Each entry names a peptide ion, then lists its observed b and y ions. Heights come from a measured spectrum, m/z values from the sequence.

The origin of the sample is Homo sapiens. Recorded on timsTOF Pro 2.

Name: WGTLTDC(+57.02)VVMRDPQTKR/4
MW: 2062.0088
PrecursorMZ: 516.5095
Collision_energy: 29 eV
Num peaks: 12
315.190 100 y5++
404.262 42 y3
516.274 90 y8++
532.320 71 y4
559.287 28 b5
565.809 85 y9++
615.343 81 y10++
629.373 65 y5
695.358 45 y11++
744.400 11 y6
752.872 41 y12++
803.395 51 y13++

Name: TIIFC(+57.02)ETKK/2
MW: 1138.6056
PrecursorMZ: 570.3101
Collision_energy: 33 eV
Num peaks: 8
215.139 24 b2
328.223 29 b3
376.255 35 y3
475.292 27 b4
505.298 50 y4
665.329 100 y5
812.397 98 y6
925.481 52 y7

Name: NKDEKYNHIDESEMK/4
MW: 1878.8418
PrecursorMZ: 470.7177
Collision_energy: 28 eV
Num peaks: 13
243.145 65 b2
278.153 68 y2
358.172 100 b3
494.228 61 y4
494.724 58 y8++
515.241 25 b8++
623.271 42 y5
633.277 51 y10++
697.324 74 y11++
737.334 57 b12++
738.297 27 y6
851.382 53 y7
1102.483 47 y9

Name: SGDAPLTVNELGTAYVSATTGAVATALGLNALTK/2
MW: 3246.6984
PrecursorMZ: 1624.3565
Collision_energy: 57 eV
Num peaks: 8
546.325 16 y5
716.430 75 y7
741.378 78 b8
829.514 100 y8
900.551 16 y9
1072.636 41 y11
1501.858 75 y16
1588.785 35 b16

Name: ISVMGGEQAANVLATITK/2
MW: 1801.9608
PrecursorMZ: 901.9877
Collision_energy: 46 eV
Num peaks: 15
201.123 100 b2
361.245 40 y3
462.292 31 y4
533.329 53 y5
646.413 53 y6
859.525 95 y8
873.413 13 b9
930.562 13 y9
1001.599 54 y10
1129.658 17 y11
1258.700 13 y12
1315.722 32 y13
1341.683 65 b14
1372.743 79 y14
1555.815 76 b16

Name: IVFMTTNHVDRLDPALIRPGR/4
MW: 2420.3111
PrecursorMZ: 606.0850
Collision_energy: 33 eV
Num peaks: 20
213.160 27 b2
329.193 19 y3
356.235 12 y6++
440.280 100 y8++
497.793 20 y9++
554.335 23 y10++
598.378 3 y5
632.386 9 y11++
657.835 4 b11++
689.899 12 y12++
711.462 3 y6
714.377 27 b12++
739.434 8 y13++
807.963 5 y14++
879.552 20 y8
966.032 8 y17++
994.579 13 y9
1031.552 40 y18++
1105.087 7 y19++
1314.662 12 b11

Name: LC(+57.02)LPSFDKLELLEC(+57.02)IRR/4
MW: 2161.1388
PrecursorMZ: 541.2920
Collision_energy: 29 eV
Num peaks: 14
274.122 14 b2
387.206 54 b3
544.798 16 y8++
571.291 65 b5
601.340 31 y9++
604.335 46 y4
665.387 100 y10++
722.901 99 y11++
796.435 15 y12++
833.386 15 b7
839.951 58 y13++
888.477 45 y14++
959.545 78 y7
1201.672 47 y9

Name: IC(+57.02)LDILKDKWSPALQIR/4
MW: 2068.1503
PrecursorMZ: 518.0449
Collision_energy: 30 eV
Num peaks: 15
274.122 36 b2
387.206 65 b3
416.262 67 y3
529.346 70 y4
600.383 64 y5
607.338 14 y10++
615.317 100 b5
697.436 40 y6
727.928 12 y12++
784.468 12 y7
784.470 35 y13++
841.983 29 y14++
970.547 62 y8
971.523 92 b8
1098.642 34 y9